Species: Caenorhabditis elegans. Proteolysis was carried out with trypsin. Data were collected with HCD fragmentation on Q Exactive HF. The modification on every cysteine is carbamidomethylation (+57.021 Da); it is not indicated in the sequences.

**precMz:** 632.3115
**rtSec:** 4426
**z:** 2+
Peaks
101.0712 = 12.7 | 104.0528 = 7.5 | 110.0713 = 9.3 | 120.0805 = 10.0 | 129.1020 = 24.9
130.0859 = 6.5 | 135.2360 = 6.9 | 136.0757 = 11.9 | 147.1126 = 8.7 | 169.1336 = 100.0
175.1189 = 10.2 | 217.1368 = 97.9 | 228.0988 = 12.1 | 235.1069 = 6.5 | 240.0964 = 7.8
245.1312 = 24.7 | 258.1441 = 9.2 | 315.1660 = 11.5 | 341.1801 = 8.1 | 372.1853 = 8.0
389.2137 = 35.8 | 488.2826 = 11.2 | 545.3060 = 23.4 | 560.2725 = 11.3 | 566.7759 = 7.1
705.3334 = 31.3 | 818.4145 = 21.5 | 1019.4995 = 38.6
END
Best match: LMSNLCGVNQK - secure, 99%
PTMs: only the fixed ones; Share of listed intensity explained: 65%; Backbone bonds with an ion: 7 of 10; Neutral mass: 1262.608 Da
Explained peaks: a2 at 217.14, y9 at 1019.50, y3 at 389.21, y6 at 705.33, y1-18 at 129.10, b2 at 245.13, y5 at 545.31, y7 at 818.41, imm Q at 101.07, internal SNL at 315.17, y4 at 488.28, y2-17 at 258.14, y1 at 147.11, y3-17 at 372.19, imm M at 104.05, y1-17 at 130.09